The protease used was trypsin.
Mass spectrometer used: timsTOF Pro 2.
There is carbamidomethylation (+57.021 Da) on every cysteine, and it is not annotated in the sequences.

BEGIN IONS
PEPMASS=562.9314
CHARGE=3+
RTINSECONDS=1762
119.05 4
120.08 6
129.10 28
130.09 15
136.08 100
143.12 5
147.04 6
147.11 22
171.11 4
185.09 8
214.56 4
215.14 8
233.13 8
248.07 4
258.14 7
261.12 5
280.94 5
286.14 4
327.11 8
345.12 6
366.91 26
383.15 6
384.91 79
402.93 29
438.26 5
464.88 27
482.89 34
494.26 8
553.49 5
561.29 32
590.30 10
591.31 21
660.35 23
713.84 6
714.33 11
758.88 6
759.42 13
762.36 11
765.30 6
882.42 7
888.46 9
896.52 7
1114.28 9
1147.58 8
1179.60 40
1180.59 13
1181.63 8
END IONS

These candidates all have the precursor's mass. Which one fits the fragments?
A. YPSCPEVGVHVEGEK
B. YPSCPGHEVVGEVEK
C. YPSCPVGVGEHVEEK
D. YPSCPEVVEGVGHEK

Result: B, YPSCPGHEVVGEVEK.

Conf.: 99%
Peak labels: 129.10 = y1-H2O; 130.09 = y1-NH3; 136.08 = immonium Y; 147.11 = y1; 185.09 = internal PS; 233.13 = a2; 248.07 = internal SC; 258.14 = y2-H2O; 261.12 = b2; 286.14 = internal VGE; 327.11 = internal PSC-H2O; 345.12 = internal PSC; 561.29 = y5; 590.30 = y11²⁺; 660.35 = y6; 713.84 = y13²⁺; 759.42 = y7; 762.36 = y14²⁺; 888.46 = y8; 1179.60 = y11